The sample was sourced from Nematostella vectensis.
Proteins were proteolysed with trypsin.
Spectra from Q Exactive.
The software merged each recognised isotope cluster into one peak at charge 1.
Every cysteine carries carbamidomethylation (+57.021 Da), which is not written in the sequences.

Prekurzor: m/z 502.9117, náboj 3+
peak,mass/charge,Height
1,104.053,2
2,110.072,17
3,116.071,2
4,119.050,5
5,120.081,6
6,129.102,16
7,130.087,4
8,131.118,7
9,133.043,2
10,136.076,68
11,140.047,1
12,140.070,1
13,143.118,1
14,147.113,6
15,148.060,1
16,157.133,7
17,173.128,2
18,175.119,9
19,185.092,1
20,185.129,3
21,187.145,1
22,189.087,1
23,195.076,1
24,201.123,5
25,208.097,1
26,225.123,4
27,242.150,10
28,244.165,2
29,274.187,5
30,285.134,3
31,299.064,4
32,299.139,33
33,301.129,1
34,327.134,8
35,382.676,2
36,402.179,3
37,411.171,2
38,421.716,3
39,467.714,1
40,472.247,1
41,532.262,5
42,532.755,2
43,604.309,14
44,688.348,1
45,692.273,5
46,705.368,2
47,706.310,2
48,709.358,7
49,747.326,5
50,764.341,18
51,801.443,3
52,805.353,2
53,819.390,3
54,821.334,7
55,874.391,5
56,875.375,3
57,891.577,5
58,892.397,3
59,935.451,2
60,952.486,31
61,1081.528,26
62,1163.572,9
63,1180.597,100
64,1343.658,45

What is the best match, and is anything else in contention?
YYVESRPWHNR
Chance of being right: 0.99

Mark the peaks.
1180.597 y9
136.076 immonium Y
1343.658 y10
299.139 a2
952.486 y7
110.072 immonium H
175.119 y1
1163.572 y9-NH3
327.134 b2
709.358 y5
935.451 y7-NH3

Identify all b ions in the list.
b2.